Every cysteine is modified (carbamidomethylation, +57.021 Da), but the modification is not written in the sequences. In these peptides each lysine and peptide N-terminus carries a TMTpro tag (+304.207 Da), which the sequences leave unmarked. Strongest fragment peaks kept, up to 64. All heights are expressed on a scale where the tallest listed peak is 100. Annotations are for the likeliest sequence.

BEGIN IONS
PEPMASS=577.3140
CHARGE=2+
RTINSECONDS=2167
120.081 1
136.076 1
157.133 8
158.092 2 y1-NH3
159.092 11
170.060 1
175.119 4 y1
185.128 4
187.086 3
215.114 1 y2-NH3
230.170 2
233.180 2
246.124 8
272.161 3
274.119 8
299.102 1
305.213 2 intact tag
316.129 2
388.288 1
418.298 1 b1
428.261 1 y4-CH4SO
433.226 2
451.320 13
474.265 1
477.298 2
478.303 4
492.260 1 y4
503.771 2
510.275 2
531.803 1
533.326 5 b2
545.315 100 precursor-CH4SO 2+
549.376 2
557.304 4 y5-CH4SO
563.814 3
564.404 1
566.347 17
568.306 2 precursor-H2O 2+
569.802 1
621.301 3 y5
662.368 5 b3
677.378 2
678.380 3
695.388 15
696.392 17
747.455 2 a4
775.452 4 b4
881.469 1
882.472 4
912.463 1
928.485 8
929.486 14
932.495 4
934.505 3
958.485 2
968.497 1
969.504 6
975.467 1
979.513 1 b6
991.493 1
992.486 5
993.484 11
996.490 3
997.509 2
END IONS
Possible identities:
1) LDELM[Oxidation]GR | 90%
Modified residues: oxidation on M5; Chemical formula: C42[13C]7H85N11[15N]2O16S; Precursor mass error: +0.1 ppm; Bond coverage: 5 of 6; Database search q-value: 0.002; Measured neutral mass: 1152.613 Da; Order taken from the database: M5-G6

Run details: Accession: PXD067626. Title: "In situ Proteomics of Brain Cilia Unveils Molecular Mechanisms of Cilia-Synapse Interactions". The biological material was derived from Mus musculus. The sample: extract: streptavidin-enriched biotinylated proteins; fraction: fraction 3. Enzyme: trypsin. Method used for fragmentation: HCD.